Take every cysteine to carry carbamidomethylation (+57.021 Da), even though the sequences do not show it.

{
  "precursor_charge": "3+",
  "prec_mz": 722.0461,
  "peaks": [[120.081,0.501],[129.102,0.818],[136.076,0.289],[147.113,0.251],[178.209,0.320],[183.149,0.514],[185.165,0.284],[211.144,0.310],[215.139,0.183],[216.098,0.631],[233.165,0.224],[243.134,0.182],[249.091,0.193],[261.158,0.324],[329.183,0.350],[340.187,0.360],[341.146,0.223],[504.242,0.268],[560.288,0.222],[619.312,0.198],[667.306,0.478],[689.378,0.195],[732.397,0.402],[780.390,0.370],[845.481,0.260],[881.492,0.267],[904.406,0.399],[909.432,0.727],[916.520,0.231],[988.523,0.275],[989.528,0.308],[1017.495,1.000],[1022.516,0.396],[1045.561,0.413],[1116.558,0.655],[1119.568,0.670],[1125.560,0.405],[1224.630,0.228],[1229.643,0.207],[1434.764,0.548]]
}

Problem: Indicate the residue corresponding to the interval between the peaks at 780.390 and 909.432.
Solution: The peaks are 129.042 apart, matching glutamate (E) with residue mass 129.043.

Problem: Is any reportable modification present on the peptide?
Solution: Yes (oxidation on M1).

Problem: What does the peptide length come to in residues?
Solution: The peptide has 18 residues.

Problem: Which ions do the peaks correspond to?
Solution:
- y1 +K, 147.113
- y2 +N, 261.158
- y4 +NE, 504.242
- y5 +Y, 667.306
- y6 +I, 780.390
- y7 +E, 909.432
- y8 +L, 1022.516
- y9 +P, 1119.568
- y9++, 560.288
- b2 +M[Oxidation]T, 249.091
- b5 +IKE, 619.312
- b6 +I, 732.397
- b7 +I, 845.481
- b8 +A, 916.520
- b9 +E, 1045.561
- y1-H2O, 129.102
- PL-CO internal, 183.149
- PL internal, 211.144
- TI internal, 215.139
- EI internal, 243.134
- EPL internal, 340.187
- immonium Y, 136.076

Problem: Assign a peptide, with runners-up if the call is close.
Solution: M[Oxidation]TIKEIIAEPLEIYNENK (prob. 99%)